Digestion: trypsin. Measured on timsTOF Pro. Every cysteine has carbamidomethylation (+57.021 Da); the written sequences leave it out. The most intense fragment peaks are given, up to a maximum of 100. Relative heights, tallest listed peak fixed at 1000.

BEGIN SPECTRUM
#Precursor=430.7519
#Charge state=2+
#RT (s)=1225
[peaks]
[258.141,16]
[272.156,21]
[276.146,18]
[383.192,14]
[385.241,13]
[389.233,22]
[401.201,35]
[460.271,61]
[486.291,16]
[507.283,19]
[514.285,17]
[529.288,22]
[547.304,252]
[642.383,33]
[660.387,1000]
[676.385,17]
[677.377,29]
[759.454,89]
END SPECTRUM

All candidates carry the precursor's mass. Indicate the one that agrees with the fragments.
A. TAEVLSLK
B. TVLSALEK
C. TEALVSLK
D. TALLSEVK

TVLSALEK, labeled B.

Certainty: 99%
Annotation: y3 +LEK = 389.23; y4 +A = 460.27; y5 +S = 547.30; y6 +L = 660.39; y7 +V = 759.45; y2-H2O = 258.14; y5-H2O = 529.29; int. LSA = 272.16; int. LSAL = 385.24; int. SALE = 401.20